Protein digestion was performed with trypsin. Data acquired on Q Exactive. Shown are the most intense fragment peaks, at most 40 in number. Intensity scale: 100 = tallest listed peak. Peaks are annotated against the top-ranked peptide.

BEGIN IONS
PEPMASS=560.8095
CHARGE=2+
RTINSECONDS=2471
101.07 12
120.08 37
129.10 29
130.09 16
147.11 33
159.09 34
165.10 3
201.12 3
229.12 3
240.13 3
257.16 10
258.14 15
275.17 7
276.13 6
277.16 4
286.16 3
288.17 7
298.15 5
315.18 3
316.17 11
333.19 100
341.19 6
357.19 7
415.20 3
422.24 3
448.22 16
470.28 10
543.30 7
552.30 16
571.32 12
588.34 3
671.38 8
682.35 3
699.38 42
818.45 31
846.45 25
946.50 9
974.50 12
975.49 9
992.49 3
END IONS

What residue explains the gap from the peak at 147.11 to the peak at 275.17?
The gap comes to 128.06. The residue that fits is glutamine (Q), residue mass 128.06.

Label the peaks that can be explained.
147.11: y1; 275.17: y2; 422.24: y3; 357.19: b3; 470.28: b4; 571.32: b5; 286.16: b5(2+); 699.38: b6; 846.45: b7; 974.50: b8; 129.10: y1-H2O; 130.09: y1-NH3; 257.16: y2-H2O; 258.14: y2-NH3; 946.50: y8-H2O; 277.16: b5-H2O(2+); 682.35: b6-NH3; 341.19: b6-H2O(2+); 671.38: a6; 818.45: a7; 552.30: p-NH3(2+); 276.13: internal-QF; 101.07: immonium Q; 120.08: immonium F

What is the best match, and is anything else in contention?
RAELTQFQK
Match confidence: firm, 99%

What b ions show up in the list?
b3, b4, b5, b6, b7 and b8.

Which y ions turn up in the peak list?
y1, y2 and y3.

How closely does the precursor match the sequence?
Theory gives m/z 560.8091; the error is then +0.7 ppm.

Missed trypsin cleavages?
Number missed: 1, directly after R1.